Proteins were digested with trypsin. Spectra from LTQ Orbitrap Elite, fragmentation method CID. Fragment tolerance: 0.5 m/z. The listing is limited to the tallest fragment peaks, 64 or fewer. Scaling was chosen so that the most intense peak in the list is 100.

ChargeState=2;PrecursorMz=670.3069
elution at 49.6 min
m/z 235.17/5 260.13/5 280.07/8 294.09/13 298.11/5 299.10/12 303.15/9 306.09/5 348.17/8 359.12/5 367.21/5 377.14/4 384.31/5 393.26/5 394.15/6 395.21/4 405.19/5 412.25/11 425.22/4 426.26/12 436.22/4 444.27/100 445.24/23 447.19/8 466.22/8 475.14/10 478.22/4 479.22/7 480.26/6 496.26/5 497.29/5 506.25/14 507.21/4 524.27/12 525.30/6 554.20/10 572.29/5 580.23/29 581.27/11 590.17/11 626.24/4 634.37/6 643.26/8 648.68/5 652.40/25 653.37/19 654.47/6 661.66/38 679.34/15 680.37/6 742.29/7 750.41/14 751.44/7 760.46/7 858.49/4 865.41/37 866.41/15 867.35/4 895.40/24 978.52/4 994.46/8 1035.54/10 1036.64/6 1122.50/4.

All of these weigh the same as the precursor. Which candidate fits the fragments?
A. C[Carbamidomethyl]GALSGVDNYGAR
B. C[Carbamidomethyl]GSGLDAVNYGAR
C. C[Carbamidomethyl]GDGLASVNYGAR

Answer: B, C[Carbamidomethyl]GSGLDAVNYGAR. Matched b and y ion counts: 8 for A, 13 for B and 8 for C.

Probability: 0.99
Peak assignments:
* 303.15 = y3
* 447.19 = a5
* 466.22 = y4
* 475.14 = b5
* 572.29 = b6-H2O
* 580.23 = y5
* 581.27 = y5 isotope
* 590.17 = b6
* 643.26 = b7-H2O
* 661.66 = precursor-H2O++
* 679.34 = y6
* 680.37 = y6 isotope
* 742.29 = b8-H2O
* 750.41 = y7
* 751.44 = y7 isotope
* 760.46 = b8
* 865.41 = y8
* 866.41 = y8 isotope
* 978.52 = y9
* 1035.54 = y10
* 1036.64 = y10 isotope
* 1122.50 = y11